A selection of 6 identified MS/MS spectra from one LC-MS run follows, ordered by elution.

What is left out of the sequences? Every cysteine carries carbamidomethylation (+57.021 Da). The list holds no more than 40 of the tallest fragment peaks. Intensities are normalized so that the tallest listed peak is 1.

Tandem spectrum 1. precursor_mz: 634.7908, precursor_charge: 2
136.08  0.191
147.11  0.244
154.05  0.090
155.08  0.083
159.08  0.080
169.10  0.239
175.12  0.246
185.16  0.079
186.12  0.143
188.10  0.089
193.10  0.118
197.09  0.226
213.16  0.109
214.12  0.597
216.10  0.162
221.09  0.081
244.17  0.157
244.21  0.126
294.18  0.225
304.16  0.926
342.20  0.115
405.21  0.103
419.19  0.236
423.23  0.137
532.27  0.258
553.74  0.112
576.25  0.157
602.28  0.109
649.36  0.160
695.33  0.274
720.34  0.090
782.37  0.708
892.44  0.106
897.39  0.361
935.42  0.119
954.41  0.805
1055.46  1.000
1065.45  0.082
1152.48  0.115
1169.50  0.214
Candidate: VNTGDSYIDER
Confidence in the match: 99%
Close rivals: none found
Identified fragments:
136.08  0.191 imm. Y
147.11  0.244 unknown
154.05  0.090 unknown
155.08  0.083 unknown
159.08  0.080 TG internal
169.10  0.239 unknown
175.12  0.246 y1+
185.16  0.079 unknown
186.12  0.143 a2+
188.10  0.089 NT-CO internal
193.10  0.118 unknown
197.09  0.226 b2-NH3+
213.16  0.109 unknown
214.12  0.597 b2+
216.10  0.162 NT internal
221.09  0.081 unknown
244.17  0.157 unknown
244.21  0.126 unknown
294.18  0.225 unknown
304.16  0.926 y2+
342.20  0.115 unknown
405.21  0.103 unknown
419.19  0.236 y3+
423.23  0.137 unknown
532.27  0.258 y4+
553.74  0.112 unknown
576.25  0.157 y10-H2O++
602.28  0.109 unknown
649.36  0.160 unknown
695.33  0.274 y5+
720.34  0.090 unknown
782.37  0.708 y6+
892.44  0.106 unknown
897.39  0.361 y7+
935.42  0.119 unknown
954.41  0.805 y8+
1055.46  1.000 y9+
1065.45  0.082 unknown
1152.48  0.115 y10-NH3+
1169.50  0.214 y10+

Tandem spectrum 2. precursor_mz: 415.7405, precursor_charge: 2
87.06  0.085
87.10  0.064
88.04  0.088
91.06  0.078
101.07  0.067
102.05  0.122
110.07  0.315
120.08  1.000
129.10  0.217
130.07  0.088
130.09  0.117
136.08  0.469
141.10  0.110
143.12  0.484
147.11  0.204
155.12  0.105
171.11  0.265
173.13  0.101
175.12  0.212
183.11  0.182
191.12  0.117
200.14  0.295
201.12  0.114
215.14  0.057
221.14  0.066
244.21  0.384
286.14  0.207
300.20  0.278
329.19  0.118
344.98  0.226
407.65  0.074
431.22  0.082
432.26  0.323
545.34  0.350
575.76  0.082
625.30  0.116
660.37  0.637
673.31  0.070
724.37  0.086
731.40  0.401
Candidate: VADLGLSR
Confidence in the match: 98%
Close rivals: none found
Identified fragments:
87.06  0.085 unknown
87.10  0.064 unknown
88.04  0.088 imm. D
91.06  0.078 unknown
101.07  0.067 unknown
102.05  0.122 unknown
110.07  0.315 unknown
120.08  1.000 unknown
129.10  0.217 unknown
130.07  0.088 unknown
130.09  0.117 unknown
136.08  0.469 unknown
141.10  0.110 unknown
143.12  0.484 a2+
147.11  0.204 unknown
155.12  0.105 unknown
171.11  0.265 b2+
173.13  0.101 unknown
175.12  0.212 y1+
183.11  0.182 unknown
191.12  0.117 unknown
200.14  0.295 unknown
201.12  0.114 unknown
215.14  0.057 unknown
221.14  0.066 unknown
244.21  0.384 unknown
286.14  0.207 b3+
300.20  0.278 unknown
329.19  0.118 unknown
344.98  0.226 unknown
407.65  0.074 unknown
431.22  0.082 unknown
432.26  0.323 y4+
545.34  0.350 y5+
575.76  0.082 unknown
625.30  0.116 unknown
660.37  0.637 y6+
673.31  0.070 unknown
724.37  0.086 unknown
731.40  0.401 y7+

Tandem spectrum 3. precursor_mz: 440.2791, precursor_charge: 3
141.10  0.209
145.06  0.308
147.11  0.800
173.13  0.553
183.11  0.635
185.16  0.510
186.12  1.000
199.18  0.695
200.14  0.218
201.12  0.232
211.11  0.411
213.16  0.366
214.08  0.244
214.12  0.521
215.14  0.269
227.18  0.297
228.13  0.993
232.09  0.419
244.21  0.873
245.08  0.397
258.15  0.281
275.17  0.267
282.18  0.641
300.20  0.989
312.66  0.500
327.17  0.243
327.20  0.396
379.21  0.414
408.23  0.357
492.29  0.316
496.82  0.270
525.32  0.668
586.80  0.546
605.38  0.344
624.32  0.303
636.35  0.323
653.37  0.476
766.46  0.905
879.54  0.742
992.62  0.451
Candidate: LNVLLLQHIQK
Confidence in the match: 99%
Close rivals: none found
Identified fragments:
141.10  0.209 unknown
145.06  0.308 unknown
147.11  0.800 y1+
173.13  0.553 unknown
183.11  0.635 unknown
185.16  0.510 unknown
186.12  1.000 unknown
199.18  0.695 unknown
200.14  0.218 a2+
201.12  0.232 unknown
211.11  0.411 b2-NH3+
213.16  0.366 unknown
214.08  0.244 unknown
214.12  0.521 unknown
215.14  0.269 unknown
227.18  0.297 unknown
228.13  0.993 b2+
232.09  0.419 unknown
244.21  0.873 unknown
245.08  0.397 unknown
258.15  0.281 y2-NH3+
275.17  0.267 y2+
282.18  0.641 unknown
300.20  0.989 unknown
312.66  0.500 unknown
327.17  0.243 unknown
327.20  0.396 b3+
379.21  0.414 LQH internal
408.23  0.357 unknown
492.29  0.316 LLQH internal
496.82  0.270 y8++
525.32  0.668 y4+
586.80  0.546 unknown
605.38  0.344 unknown
624.32  0.303 unknown
636.35  0.323 y5-NH3+
653.37  0.476 y5+
766.46  0.905 y6+
879.54  0.742 y7+
992.62  0.451 y8+

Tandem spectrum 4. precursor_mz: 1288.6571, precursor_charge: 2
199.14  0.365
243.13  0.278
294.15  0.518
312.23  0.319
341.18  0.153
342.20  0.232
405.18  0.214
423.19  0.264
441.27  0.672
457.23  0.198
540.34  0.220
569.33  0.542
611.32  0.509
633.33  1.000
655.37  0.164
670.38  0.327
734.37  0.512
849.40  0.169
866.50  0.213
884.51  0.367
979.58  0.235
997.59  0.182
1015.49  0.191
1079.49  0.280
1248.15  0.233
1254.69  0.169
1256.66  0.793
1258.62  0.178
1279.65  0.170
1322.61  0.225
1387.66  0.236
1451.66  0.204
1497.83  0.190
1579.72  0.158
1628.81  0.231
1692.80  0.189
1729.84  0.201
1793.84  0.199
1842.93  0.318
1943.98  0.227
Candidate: VVLEVDKTLQESGVTEDTPIEM[Oxidation]K
Confidence in the match: 99%
Close rivals: none found
Identified fragments:
199.14  0.365 b2+
243.13  0.278 LE internal
294.15  0.518 y2+
312.23  0.319 b3+
341.18  0.153 unknown
342.20  0.232 VLE internal
405.18  0.214 y3-H2O+
423.19  0.264 y3+
441.27  0.672 b4+
457.23  0.198 LEVD internal
540.34  0.220 b5+
569.33  0.542 y5-CH4SO+
611.32  0.509 unknown
633.33  1.000 y5+
655.37  0.164 b6+
670.38  0.327 y6-CH4SO+
734.37  0.512 y6+
849.40  0.169 y7+
866.50  0.213 b8-H2O+
884.51  0.367 b8+
979.58  0.235 b9-H2O+
997.59  0.182 b9+
1015.49  0.191 y9-CH4SO+
1079.49  0.280 y9+
1248.15  0.233 unknown
1254.69  0.169 b11+
1256.66  0.793 parent-CH4SO++
1258.62  0.178 y12-CH4SO+
1279.65  0.170 parent-H2O++
1322.61  0.225 y12+
1387.66  0.236 y13-CH4SO+
1451.66  0.204 y13+
1497.83  0.190 b14+
1579.72  0.158 y14+
1628.81  0.231 y15-CH4SO+
1692.80  0.189 y15+
1729.84  0.201 y16-CH4SO+
1793.84  0.199 y16+
1842.93  0.318 b17+
1943.98  0.227 b18+

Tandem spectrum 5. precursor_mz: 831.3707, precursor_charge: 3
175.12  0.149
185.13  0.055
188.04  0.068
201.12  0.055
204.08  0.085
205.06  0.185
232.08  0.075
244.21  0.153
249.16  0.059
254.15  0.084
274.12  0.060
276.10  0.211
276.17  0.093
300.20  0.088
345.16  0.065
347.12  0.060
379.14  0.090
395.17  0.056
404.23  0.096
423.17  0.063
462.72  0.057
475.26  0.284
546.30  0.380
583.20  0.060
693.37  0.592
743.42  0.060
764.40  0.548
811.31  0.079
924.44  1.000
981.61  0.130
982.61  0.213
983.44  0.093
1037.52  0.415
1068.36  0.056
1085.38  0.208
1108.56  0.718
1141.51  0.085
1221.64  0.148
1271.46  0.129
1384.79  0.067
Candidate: GM[Oxidation]AFCDLNCWIAICAFAAQTR
Confidence in the match: 99%
Close rivals: none found
Identified fragments:
175.12  0.149 y1+
185.13  0.055 IA internal
188.04  0.068 unknown
201.12  0.055 unknown
204.08  0.085 CA-CO internal
205.06  0.185 b2+
232.08  0.075 CA internal
244.21  0.153 unknown
249.16  0.059 unknown
254.15  0.084 unknown
274.12  0.060 IC internal
276.10  0.211 b3+
276.17  0.093 y2+
300.20  0.088 unknown
345.16  0.065 AIC internal
347.12  0.060 CW internal
379.14  0.090 AFC internal
395.17  0.056 a4+
404.23  0.096 y3+
423.17  0.063 b4+
462.72  0.057 y8++
475.26  0.284 y4+
546.30  0.380 y5+
583.20  0.060 b5+
693.37  0.592 y6+
743.42  0.060 unknown
764.40  0.548 y7+
811.31  0.079 b7+
924.44  1.000 y8+
981.61  0.130 unknown
982.61  0.213 unknown
983.44  0.093 unknown
1037.52  0.415 y9+
1068.36  0.056 b9-NH3+
1085.38  0.208 b9+
1108.56  0.718 y10+
1141.51  0.085 unknown
1221.64  0.148 y11+
1271.46  0.129 b10+
1384.79  0.067 unknown

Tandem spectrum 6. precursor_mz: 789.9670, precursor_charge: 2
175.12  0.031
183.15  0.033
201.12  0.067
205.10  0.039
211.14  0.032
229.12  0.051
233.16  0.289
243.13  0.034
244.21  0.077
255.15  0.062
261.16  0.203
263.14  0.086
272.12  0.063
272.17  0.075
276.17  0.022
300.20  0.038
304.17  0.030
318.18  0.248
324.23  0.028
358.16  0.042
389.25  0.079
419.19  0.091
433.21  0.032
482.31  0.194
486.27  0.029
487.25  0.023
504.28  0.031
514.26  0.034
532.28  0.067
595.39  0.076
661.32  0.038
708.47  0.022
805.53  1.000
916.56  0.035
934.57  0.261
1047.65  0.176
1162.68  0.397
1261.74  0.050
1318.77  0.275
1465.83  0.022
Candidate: IFGVDLEPILPIPR
Confidence in the match: 99%
Close rivals: none found
Identified fragments:
175.12  0.031 y1+
183.15  0.033 PI-CO internal
201.12  0.067 DL-CO internal
205.10  0.039 FG internal
211.14  0.032 PI internal
229.12  0.051 DL internal
233.16  0.289 a2+
243.13  0.034 LE internal
244.21  0.077 unknown
255.15  0.062 y2-NH3+
261.16  0.203 b2+
263.14  0.086 unknown
272.12  0.063 GVD internal
272.17  0.075 y2+
276.17  0.022 unknown
300.20  0.038 unknown
304.17  0.030 FGV internal
318.18  0.248 b3+
324.23  0.028 PIL internal
358.16  0.042 DLE internal
389.25  0.079 unknown
419.19  0.091 FGVD internal
433.21  0.032 unknown
482.31  0.194 y4+
486.27  0.029 unknown
487.25  0.023 unknown
504.28  0.031 a5+
514.26  0.034 unknown
532.28  0.067 b5+
595.39  0.076 y5+
661.32  0.038 unknown
708.47  0.022 y6+
805.53  1.000 y7+
916.56  0.035 y8-H2O+
934.57  0.261 y8+
1047.65  0.176 y9+
1162.68  0.397 y10+
1261.74  0.050 y11+
1318.77  0.275 y12+
1465.83  0.022 y13+

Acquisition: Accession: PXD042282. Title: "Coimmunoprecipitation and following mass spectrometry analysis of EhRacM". Sample origin: Entamoeba histolytica HM-1:IMSS. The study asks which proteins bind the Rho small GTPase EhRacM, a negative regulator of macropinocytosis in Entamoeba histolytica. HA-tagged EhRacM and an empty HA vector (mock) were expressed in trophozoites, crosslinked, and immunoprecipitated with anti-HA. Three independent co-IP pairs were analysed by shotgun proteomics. Recorded for this sample: strain: HM-1:IMSS; material: trophozoites; genotype: empty vector (pEhEx-HA mock); treatment: DSP crosslinking; medium: BIS medium; extract: anti-HA co-immunoprecipitation eluate. Digestion was done with trypsin. Measurements were performed with Orbitrap Fusion Lumos as the instrument.